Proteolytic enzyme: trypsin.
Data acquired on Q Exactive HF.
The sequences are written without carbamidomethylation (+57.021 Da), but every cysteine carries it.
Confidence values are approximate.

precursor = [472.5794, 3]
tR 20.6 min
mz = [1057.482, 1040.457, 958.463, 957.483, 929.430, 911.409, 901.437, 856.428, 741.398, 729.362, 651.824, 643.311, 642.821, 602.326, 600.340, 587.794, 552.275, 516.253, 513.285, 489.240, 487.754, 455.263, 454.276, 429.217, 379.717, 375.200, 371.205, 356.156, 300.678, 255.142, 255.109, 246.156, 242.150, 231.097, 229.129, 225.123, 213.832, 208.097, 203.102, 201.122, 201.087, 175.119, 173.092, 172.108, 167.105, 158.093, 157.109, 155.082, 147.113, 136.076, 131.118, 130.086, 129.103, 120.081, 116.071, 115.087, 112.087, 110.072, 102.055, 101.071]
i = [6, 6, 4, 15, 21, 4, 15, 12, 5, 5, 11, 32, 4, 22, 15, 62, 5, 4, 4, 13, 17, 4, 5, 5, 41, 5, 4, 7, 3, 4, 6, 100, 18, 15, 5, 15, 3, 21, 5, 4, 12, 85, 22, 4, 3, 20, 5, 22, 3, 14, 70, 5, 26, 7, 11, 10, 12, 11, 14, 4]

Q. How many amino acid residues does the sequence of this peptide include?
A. 12 amino acid residues.

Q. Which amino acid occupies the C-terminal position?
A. That is arginine (R).

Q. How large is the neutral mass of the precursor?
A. A neutral mass of 1414.716 Da follows from (m/z − 1.00728) × 3.

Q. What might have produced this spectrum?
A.
#1 LQAETDRLNEAR: very high

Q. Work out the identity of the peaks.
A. y2 = 246.156; y1 = 175.119; y10++ = 587.794; y6++ = 379.717; y11-NH3++ = 643.311; y5 = 602.326; internal AE-CO = 173.092; y1-NH3 = 158.093; b2 = 242.150; y8++ = 487.754; b2-NH3 = 225.123; y8-NH3 = 957.483; internal ET = 231.097; imm. E = 102.055; y4 = 489.240; imm. R-NH3 = 112.087; y7-NH3 = 856.428; internal AE = 201.087; y11++ = 651.824; y3 = 375.200; y2-NH3 = 229.129; y9++ = 552.275; y6-NH3 = 741.398; y1-H2O = 157.109; internal ET-CO = 203.102; y6-NH3++ = 371.205; y11-H2O++ = 642.821; imm. Q = 101.071

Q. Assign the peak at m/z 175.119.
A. The peak at m/z 175.119 is assigned to y1, which represents the last residue (R), charge 1+.